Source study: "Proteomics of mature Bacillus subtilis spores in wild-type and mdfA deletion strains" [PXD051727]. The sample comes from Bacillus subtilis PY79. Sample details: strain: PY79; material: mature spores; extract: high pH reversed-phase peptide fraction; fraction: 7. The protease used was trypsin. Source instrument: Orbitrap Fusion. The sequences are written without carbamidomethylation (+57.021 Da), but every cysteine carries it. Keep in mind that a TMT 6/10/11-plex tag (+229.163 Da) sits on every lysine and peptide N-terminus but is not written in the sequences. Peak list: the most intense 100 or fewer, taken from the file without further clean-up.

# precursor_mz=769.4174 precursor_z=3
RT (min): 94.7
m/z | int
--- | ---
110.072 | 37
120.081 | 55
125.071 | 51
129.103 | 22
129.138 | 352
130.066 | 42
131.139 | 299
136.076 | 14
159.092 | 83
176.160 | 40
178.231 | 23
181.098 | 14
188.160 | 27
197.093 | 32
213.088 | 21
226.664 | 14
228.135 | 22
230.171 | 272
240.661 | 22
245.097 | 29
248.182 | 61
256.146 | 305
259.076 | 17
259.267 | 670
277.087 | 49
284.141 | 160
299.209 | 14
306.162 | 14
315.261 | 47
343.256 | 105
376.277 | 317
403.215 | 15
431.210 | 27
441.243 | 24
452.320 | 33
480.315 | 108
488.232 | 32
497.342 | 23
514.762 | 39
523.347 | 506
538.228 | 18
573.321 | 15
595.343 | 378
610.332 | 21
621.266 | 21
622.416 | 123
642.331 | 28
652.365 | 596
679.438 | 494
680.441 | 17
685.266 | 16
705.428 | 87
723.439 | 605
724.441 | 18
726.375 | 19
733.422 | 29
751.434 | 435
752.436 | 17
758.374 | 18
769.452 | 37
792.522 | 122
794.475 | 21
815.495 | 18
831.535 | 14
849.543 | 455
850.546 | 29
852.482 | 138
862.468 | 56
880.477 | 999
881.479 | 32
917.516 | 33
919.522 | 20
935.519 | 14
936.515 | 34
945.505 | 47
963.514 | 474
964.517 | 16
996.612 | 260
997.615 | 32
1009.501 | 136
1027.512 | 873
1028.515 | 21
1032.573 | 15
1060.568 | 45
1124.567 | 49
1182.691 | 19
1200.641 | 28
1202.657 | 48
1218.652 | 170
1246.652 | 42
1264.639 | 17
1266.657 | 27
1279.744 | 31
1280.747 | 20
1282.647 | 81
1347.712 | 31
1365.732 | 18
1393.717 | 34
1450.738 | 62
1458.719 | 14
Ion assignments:
376.277,y(1)
523.347,y(2)
622.416,y(3)
679.438,y(4)
792.522,y(5)
849.543,y(6)
996.612,y(7)
1182.691,y(8)
1279.744,y(9)
343.256,b(1)
480.315,b(2)
240.661,b(2)++
595.343,b(3)
652.365,b(4)
751.434,b(5)
880.477,b(6)
1027.512,b(7)
1124.567,b(8)
733.422,b(5)-H2O
862.468,b(6)-H2O
963.514,b(7)-CH4SO
1009.501,b(7)-H2O
1060.568,b(8)-CH4SO
1246.652,b(9)-CH4SO
1393.717,b(10)-CH4SO
1450.738,b(11)-CH4SO
315.261,a(1)
452.320,a(2)
723.439,a(5)
852.482,a(6)
228.135,int. GLG
245.097,int. M[Oxidation]P
256.146,int. PW-CO
259.076,int. EM[Oxidation]-H2O
277.087,int. EM[Oxidation]
284.141,int. PW
431.210,int. PWF
488.232,int. PWFG
110.072,imm H
120.081,imm F
159.092,imm W
230.171,tag ion
129.138,reporter
131.139,reporter
680.441,y(4) iso1
724.441,a(5) iso1
752.436,b(5) iso1
850.546,y(6) iso1
881.479,b(6) iso1
964.517,b(7)-CH4SO iso1
997.615,y(7) iso1
1028.515,b(7) iso1
1280.747,y(9) iso1
Best match: LHN[Deamidated]GVEM[Oxidation]PWFGLGVFK
Confidence: 0.99
Precursor mass error: -1.4 ppm
Explained intensity: 82%
Bond coverage: 15 of 15
Organism: Bacillus subtilis
Order taken from the database: none